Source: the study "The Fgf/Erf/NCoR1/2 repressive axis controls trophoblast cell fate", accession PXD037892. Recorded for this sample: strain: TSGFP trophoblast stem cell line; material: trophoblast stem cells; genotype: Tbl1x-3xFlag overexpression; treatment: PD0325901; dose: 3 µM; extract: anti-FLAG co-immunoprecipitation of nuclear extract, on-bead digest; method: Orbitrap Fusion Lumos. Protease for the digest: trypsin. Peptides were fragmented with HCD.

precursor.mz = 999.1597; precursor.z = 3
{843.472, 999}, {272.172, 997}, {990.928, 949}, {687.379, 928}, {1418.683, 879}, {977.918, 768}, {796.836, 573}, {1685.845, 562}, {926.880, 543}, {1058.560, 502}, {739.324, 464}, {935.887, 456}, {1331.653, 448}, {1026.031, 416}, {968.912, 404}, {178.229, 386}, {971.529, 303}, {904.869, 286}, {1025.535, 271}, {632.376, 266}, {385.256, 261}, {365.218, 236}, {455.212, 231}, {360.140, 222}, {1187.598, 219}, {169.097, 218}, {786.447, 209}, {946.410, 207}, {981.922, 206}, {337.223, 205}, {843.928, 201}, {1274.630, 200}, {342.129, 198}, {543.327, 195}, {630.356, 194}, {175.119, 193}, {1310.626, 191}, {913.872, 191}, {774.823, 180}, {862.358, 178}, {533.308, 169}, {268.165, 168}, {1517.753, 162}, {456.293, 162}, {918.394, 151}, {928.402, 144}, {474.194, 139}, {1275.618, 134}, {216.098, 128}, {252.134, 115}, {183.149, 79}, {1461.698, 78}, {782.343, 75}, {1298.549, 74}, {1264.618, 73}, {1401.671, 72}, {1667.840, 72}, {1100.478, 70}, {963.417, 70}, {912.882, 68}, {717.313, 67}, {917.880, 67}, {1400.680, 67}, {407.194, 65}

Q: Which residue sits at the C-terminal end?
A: Arginine, R.

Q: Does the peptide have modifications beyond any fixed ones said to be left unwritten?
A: None to report.

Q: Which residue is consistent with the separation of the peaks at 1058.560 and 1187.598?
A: The gap is 129.038, which matches glutamate (E), residue mass 129.043.

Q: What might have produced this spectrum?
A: EETISSGQNPGPLPAVSGSESQGVGSSALPR
Probability: 0.99

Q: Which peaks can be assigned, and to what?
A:
ion	m/z
internal-PA	169.10
y1	175.12
internal-SQ	216.10
internal-PGP	252.13
internal-GPL	268.17
y2	272.17
b3-H2O	342.13
b3	360.14
internal-PGPL	365.22
y3	385.26
b4-H2O	455.21
y4	456.29
internal-PGPLPA	533.31
y5	543.33
y6	630.36
y7	687.38
y8	786.45
y9	843.47
b9-H2O	928.40
b9	946.41
y10	971.53
y22++	1025.54
y22++ 13C	1026.03
y11	1058.56
b11	1100.48
y12	1187.60
y13	1274.63
b13	1310.63
y14	1331.65
y15-H2O	1400.68
y15-NH3	1401.67
y15	1418.68
b15-NH3	1461.70
y16	1517.75
y18-H2O	1667.84
y18	1685.85

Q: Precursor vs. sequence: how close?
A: Theory gives m/z 999.1583; the error is then +1.4 ppm.